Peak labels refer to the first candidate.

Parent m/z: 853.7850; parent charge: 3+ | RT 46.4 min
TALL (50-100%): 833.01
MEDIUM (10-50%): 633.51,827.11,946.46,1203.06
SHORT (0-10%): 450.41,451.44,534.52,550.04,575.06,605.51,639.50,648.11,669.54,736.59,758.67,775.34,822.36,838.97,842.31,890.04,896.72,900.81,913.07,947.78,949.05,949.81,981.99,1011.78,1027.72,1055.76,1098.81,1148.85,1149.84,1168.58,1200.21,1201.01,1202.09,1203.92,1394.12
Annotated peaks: 451.44 -> y1; 669.54 -> y3; 896.72 -> y5; 1011.78 -> y6; 1148.85 -> y7; 575.06 -> y7^2+; 736.59 -> b4; 1027.72 -> b6; 1098.81 -> b7; 946.46 -> b14^2+; 648.11 -> b9-H2O^2+; 1149.84 -> y7 iso1
Putative IDs:
* (+304.21)-TSQDYQALTVHDNLAM(+15.99)K(+304.21), probability 99%
Modified residues: a TMTpro tag on the N-terminus, oxidation on M16 and a TMTpro tag on K17; Explained intensity: 21%; Bonds covered: 8 of 16; Protein: Condensin complex subunit 3 (NCAPG, Q9BPX3); Location: 817-833; Stretches of unproven order: T1-D4, Y5-Q6, L8-V10, N13-L14, A15-M16

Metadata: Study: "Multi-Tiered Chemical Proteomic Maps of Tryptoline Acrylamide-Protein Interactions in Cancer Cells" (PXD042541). The sample derives from Homo sapiens. Human cancer cells treated with alkynylated stereoprobes; labelled proteins enriched and analysed by multiplexed chemoproteomic LC-MS/MS on Orbitrap Fusion/Eclipse. Recorded for this sample: strain: Ramos; material: cells. Enzyme used for proteolysis: trypsin. Fragmentation was carried out by CID. The fragment scans are low resolution (about ±0.5 m/z).